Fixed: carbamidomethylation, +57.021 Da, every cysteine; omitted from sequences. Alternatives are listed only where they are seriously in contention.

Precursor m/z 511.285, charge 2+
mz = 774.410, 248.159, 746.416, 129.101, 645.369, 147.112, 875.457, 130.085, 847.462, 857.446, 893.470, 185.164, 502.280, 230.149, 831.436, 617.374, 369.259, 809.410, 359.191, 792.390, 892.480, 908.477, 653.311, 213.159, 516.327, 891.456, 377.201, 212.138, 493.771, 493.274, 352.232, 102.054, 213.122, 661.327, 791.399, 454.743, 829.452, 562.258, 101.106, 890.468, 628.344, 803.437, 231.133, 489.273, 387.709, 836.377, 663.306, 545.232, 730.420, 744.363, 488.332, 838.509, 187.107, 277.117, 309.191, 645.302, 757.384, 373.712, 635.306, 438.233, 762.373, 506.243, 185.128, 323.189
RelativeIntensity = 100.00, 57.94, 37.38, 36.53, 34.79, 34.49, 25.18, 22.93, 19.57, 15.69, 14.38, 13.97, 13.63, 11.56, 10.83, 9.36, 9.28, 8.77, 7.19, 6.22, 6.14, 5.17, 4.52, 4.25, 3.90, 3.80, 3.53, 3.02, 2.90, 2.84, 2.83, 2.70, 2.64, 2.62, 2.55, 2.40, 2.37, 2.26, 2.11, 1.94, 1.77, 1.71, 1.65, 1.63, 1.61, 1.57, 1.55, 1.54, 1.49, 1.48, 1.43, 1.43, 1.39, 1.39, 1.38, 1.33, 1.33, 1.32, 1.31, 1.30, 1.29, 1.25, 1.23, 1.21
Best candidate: LVRFEETK
Confidence in the match: 99%
Modifications: none
Elemental formula: C46H76N12O14
Calculated mass: 1020.5604 Da
Bond coverage: 7 of 7
Source protein: DNA gyrase subunit A (gyrA, A5FGR8)
Fragment assignments: 101.106: immonium K | 102.054: immonium E | 129.101: y(1)-H2O+ | 130.085: y(1)-NH3+ | 147.112: y(1)+ | 185.164: a(2)+ | 213.159: b(2)+ | 230.149: y(2)-H2O+ | 231.133: y(2)-NH3+ | 248.159: y(2)+ | 277.117: internal FE | 323.189: b(5)++ | 352.232: b(3)-NH3+ | 359.191: y(3)-H2O+ | 369.259: b(3)+ | 377.201: y(3)+ | 387.709: b(6)++ | 438.233: b(7)++ | 454.743: y(7)++ | 488.332: a(4)+ | 502.280: parent-H2O++ | 506.243: y(4)+ | 516.327: b(4)+ | 562.258: internal RFEE | 617.374: a(5)+ | 628.344: b(5)-NH3+ | 635.306: y(5)-H2O+ | 645.369: b(5)+ | 653.311: y(5)+ | 746.416: a(6)+ | 757.384: b(6)-NH3+ | 774.410: b(6)+ | 791.399: y(6)-H2O+ | 792.390: y(6)-NH3+ | 809.410: y(6)+ | 847.462: a(7)+ | 857.446: b(7)-H2O+ | 875.457: b(7)+ | 890.468: y(7)-H2O+ | 891.456: y(7)-NH3+ | 908.477: y(7)+

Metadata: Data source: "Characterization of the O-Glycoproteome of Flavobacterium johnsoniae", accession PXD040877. Organism(s): Flavobacterium johnsoniae UW101. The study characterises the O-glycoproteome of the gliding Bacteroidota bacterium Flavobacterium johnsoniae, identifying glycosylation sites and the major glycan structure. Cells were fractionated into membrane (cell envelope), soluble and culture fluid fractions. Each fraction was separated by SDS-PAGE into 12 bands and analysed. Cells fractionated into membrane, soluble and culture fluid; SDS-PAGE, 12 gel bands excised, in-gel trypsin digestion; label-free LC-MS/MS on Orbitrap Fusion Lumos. Sample conditions: strain: UW101; material: soluble fraction; extract: SDS-PAGE gel bands, trypsin digest. For digestion, trypsin was used. The measurements were made on Orbitrap Fusion Lumos.